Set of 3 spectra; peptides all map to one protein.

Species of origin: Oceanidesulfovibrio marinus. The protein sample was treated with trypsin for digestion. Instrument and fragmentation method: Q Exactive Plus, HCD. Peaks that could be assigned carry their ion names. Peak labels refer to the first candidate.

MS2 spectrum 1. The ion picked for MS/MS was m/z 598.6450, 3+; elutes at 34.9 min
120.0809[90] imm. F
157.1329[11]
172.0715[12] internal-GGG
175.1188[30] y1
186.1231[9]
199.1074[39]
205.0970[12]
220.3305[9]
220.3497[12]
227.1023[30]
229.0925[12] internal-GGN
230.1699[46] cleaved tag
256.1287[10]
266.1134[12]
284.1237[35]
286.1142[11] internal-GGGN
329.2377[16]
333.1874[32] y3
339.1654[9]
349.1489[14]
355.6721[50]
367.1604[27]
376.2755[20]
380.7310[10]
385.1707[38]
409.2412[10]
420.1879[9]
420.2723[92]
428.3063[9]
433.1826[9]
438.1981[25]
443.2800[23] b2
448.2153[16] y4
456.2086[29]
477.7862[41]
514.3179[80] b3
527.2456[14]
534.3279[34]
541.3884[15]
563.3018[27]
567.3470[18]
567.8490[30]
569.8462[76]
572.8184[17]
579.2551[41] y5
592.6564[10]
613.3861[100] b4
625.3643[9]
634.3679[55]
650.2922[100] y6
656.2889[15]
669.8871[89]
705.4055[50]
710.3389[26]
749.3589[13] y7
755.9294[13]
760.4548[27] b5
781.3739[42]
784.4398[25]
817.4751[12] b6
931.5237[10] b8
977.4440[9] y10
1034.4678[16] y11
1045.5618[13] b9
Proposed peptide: (+229.16)-NVAVFGGGNVAMDSAR
Posterior probability: 98%
Could also be: nothing close

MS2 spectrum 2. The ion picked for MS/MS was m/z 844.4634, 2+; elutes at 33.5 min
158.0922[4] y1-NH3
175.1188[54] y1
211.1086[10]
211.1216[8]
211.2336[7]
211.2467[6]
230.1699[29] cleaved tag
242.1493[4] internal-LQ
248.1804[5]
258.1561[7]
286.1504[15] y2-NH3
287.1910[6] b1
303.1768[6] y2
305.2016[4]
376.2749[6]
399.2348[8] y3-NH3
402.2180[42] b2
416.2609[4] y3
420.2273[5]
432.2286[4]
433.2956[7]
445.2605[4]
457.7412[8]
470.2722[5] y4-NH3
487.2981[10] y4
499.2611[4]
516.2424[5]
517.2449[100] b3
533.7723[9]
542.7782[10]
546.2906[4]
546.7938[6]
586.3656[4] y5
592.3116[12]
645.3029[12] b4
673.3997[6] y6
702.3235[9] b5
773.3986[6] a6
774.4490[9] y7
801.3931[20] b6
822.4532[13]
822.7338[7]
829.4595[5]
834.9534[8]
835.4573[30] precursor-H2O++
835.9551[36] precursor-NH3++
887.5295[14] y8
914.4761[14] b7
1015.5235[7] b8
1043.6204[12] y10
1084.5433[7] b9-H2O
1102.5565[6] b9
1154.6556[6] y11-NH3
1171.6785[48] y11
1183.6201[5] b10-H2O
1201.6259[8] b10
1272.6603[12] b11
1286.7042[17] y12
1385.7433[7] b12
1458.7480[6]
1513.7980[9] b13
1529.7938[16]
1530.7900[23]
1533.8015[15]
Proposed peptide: (+229.16)-GDDQGVLTSVALQR
Posterior probability: 99%
Could also be: nothing close

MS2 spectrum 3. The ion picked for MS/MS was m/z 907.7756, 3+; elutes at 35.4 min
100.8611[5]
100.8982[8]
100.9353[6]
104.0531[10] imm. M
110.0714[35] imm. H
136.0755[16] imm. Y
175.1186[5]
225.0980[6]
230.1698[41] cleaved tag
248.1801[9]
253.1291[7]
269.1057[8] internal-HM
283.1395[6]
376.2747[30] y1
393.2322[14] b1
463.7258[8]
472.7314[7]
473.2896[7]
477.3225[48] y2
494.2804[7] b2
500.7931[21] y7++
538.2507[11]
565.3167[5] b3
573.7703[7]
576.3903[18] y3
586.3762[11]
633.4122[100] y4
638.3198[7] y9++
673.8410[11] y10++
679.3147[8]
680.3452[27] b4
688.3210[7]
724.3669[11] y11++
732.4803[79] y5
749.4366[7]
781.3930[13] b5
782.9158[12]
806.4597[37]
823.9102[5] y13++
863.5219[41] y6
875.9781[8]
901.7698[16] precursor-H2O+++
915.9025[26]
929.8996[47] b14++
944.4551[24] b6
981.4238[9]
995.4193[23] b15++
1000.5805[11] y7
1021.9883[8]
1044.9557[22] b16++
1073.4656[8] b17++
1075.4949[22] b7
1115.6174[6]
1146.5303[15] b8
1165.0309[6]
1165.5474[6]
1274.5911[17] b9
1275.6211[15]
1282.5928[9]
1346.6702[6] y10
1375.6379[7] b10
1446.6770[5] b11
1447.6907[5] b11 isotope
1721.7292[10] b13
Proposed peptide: (+229.16)-YTADTYMAQTAC(+57.02)DHMVGVTK(+229.16)
Posterior probability: 99%
Could also be: nothing close

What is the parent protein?
Glutamate synthase (NADPH), homotetrameric (gltA, A0A6P1ZBI1).

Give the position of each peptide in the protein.
YTADTYMAQTACDHMVGVTK (130-149), NVAVFGGGNVAMDSAR (299-314), GDDQGVLTSVALQR (363-376).

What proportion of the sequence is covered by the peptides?
In residues: 50 of 483, or 10%.